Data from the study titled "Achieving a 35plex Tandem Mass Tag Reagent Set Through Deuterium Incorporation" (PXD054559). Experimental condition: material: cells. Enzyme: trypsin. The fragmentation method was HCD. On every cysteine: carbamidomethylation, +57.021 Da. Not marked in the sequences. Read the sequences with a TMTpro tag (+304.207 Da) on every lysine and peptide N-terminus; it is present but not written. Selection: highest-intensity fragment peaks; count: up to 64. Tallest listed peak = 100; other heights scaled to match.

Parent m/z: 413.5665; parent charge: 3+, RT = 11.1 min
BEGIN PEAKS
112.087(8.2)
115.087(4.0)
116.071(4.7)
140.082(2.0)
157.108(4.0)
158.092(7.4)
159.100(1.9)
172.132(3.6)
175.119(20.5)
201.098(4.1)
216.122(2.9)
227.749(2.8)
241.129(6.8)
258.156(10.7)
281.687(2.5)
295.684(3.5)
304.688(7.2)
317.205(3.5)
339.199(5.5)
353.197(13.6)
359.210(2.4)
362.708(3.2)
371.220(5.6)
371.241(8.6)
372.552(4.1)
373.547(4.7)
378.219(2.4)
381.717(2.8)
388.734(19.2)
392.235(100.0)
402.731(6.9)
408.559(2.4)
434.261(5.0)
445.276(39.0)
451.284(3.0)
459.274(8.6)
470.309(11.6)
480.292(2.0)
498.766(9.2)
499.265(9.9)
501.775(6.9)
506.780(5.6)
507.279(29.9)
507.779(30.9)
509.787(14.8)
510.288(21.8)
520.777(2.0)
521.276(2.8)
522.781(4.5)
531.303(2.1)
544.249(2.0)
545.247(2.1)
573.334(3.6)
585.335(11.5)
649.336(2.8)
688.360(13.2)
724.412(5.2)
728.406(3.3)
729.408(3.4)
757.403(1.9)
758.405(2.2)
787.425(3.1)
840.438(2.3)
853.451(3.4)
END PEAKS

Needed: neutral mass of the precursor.
A neutral mass of 1237.678 Da follows from (m/z − 1.00728) × 3.

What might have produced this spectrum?
ERDVIM(ox)R (0.99)

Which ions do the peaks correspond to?
precursor-CH4SO+++ = 392.235 | y1 = 175.119 | b3++ = 353.197 | b3-NH3 = 688.360 | y4-CH4SO = 470.309 | y5-CH4SO = 585.335 | y2-CH4SO = 258.156 | y3-CH4SO = 371.241 | b5++ = 459.274 | imm R-NH3 = 112.087 | y1-NH3 = 158.092 | b4++ = 402.731 | b1 = 434.261 | y1-H2O = 157.108 | b2-NH3 = 573.334 | b2++ = 295.684 | b4-NH3 = 787.425 | y5 = 649.336

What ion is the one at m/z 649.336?
The signal at m/z 649.336 is annotated y5: the last 5 residues (DVIMR), charge 1+.